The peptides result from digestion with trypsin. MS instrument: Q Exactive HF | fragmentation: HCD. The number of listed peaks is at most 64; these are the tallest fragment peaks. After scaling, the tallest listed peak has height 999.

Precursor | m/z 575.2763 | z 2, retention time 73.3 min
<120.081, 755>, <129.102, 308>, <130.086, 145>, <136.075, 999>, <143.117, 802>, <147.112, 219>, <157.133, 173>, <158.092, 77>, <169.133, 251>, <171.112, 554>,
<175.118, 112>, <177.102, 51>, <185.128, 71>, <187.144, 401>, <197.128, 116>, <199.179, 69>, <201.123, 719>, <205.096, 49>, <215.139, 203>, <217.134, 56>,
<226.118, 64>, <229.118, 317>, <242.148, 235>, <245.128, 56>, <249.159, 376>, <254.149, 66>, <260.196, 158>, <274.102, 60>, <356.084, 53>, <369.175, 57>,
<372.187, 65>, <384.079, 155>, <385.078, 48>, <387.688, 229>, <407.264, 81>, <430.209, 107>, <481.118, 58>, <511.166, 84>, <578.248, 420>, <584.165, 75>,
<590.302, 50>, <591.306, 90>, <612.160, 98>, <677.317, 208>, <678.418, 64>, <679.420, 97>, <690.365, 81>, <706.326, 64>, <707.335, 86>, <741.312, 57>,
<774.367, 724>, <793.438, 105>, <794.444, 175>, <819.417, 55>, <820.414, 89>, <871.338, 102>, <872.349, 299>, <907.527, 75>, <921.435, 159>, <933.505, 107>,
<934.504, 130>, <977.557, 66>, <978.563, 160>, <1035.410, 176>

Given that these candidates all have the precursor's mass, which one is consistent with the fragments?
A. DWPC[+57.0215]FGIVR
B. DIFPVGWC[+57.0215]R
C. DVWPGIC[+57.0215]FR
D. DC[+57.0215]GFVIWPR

Option B: DIFPVGWC[+57.0215]R. Matched b and y ions: 1 for A, 7 for B, 1 for C and 1 for D.

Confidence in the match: near certain, 99%
Fragment ions: {"120.081": "imm F", "158.092": "y1-NH3", "175.118": "y1", "201.123": "a2", "229.118": "b2", "254.149": "int(PVG)", "387.688": "y6 2+", "578.248": "y4", "677.317": "y5", "774.367": "y6", "921.435": "y7"}